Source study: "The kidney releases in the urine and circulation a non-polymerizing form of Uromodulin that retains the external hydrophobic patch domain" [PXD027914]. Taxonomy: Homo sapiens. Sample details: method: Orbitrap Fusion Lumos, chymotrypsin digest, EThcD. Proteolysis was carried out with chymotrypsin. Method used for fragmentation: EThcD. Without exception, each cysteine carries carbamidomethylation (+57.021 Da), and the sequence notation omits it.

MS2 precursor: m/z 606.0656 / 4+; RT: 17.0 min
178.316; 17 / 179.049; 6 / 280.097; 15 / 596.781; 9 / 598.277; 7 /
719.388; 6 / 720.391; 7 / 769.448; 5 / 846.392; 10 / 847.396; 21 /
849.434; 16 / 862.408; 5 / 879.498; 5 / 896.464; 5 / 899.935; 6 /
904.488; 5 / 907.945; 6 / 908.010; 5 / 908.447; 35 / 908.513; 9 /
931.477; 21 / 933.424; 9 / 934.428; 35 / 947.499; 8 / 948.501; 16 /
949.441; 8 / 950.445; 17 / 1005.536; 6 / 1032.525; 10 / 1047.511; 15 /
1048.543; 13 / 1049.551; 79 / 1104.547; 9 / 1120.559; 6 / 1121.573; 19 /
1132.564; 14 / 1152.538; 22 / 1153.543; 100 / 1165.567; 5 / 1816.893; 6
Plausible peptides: {"IGNKSDLESRREVKKEEGEAF": "low"}
Observed mass: 2420.233 Da
Labelled peaks:
m/z 1165.57: y10+
m/z 879.50: c15++
m/z 598.28: b6-NH3+